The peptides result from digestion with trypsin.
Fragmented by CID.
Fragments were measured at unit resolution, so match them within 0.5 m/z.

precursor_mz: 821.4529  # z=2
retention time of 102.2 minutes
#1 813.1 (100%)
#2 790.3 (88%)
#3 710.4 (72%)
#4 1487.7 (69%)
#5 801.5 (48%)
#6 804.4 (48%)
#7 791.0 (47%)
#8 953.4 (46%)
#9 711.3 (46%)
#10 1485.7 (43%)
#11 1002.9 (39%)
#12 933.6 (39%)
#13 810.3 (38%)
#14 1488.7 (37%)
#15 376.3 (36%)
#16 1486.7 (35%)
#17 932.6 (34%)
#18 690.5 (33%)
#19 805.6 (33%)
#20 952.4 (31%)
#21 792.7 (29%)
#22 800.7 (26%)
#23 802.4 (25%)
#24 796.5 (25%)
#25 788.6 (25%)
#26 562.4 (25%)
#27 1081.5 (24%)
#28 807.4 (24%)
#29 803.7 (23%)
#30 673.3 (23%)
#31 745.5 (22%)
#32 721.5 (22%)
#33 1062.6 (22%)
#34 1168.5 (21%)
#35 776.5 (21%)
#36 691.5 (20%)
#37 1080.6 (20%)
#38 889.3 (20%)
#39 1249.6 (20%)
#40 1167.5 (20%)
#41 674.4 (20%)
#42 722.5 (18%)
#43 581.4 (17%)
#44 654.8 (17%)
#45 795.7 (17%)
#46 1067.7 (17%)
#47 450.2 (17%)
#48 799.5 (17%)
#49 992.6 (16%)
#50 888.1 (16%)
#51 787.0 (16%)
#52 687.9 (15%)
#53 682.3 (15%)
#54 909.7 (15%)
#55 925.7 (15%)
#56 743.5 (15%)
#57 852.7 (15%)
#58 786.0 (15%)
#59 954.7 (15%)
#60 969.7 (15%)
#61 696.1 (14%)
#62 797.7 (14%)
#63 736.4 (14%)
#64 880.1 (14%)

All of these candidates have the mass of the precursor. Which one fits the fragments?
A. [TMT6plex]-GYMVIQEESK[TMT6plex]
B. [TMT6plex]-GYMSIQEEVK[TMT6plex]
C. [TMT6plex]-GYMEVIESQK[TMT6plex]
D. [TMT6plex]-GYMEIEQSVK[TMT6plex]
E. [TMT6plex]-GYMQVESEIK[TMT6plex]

(D)
Number of matched b and y ions: 4 for A, 5 for B, 5 for C, 10 for D and 4 for E.

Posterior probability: 99%
Peak labels:
y1	376.3
b2	450.2
y3	562.4
b3	581.4
a4	682.3
y4	690.5
b4	710.4
y6	932.6
b6	952.4
b7-H2O	1062.6
b7	1080.6
b8	1167.5
b9-NH3	1249.6